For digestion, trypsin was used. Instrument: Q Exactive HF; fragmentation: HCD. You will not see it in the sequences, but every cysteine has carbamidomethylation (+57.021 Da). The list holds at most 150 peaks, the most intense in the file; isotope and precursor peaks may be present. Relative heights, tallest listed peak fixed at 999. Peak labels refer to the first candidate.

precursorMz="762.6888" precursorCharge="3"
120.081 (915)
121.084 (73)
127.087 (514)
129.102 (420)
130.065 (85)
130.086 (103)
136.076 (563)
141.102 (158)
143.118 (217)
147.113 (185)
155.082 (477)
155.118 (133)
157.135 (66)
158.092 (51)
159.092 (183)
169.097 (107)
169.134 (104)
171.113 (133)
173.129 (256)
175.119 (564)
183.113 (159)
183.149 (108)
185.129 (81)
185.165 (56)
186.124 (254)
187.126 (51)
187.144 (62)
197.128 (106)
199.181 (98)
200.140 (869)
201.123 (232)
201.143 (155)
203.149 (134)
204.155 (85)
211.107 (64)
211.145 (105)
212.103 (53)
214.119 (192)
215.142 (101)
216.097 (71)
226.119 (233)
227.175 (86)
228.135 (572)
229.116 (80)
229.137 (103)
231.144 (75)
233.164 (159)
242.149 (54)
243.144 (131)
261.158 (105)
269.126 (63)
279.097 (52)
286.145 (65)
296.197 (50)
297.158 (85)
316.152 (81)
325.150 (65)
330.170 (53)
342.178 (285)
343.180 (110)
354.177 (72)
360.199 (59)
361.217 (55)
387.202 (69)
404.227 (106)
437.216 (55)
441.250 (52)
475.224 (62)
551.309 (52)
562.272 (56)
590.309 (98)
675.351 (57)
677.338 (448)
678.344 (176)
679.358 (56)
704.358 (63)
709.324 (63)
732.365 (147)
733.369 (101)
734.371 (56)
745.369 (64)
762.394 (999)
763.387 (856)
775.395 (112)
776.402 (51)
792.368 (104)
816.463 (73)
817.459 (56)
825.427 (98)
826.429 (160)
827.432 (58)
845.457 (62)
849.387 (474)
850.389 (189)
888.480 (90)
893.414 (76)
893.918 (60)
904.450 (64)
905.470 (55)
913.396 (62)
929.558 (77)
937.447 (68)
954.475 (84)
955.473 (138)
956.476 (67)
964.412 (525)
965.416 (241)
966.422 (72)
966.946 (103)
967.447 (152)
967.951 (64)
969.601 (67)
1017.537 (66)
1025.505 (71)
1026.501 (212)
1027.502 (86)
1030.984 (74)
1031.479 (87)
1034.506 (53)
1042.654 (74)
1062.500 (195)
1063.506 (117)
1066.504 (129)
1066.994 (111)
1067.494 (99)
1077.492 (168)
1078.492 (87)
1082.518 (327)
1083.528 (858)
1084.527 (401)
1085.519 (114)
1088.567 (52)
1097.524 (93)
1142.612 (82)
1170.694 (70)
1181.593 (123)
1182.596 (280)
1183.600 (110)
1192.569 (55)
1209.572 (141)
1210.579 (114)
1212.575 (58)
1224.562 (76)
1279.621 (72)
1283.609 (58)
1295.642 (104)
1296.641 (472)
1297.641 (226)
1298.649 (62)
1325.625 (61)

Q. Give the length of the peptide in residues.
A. Peptide length = 19 residues.

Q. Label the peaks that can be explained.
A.
120.081 imm(F)
121.084 imm(F) isotope
127.087 a2
155.082 b2
158.092 y1-NH3
159.092 imm(W)
175.119 y1
226.119 b3
297.158 internal-PAQ
330.170 y5-H2O 2+
354.177 b4
387.202 y3-NH3
404.227 y3
590.309 y4
677.338 y5
678.344 y5 isotope
792.368 y6
849.387 y7
850.389 y7 isotope
893.414 y14 2+
893.918 y14 2+ isotope
964.412 y8
965.416 y8 isotope
966.422 y8 2nd isotope
966.946 y15 2+
967.447 y15 2+ isotope
967.951 y15 2+ 2nd isotope
1030.984 y16 2+
1031.479 y16 2+ isotope
1034.506 a9
1062.500 b9
1063.506 b9 isotope
1066.504 y17 2+
1077.492 y9
1078.492 y9 isotope
1209.572 b10
1210.579 b10 isotope
1224.562 y10

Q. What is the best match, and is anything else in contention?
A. GPAQFFREEFLDGDSWTQR (confident, 99%)

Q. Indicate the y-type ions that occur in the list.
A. y1, y3, y4, y5, y6, y7, y8, y9, y10, y14, y15, y16 and y17.

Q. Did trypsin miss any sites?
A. The sequence shows 1: after R7.

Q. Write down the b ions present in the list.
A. b2, b3, b4, b9 and b10.

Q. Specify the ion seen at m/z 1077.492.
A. The peak at m/z 1077.492 is assigned to y9, which represents the last 9 residues (LDGDSWTQR), charge 1+.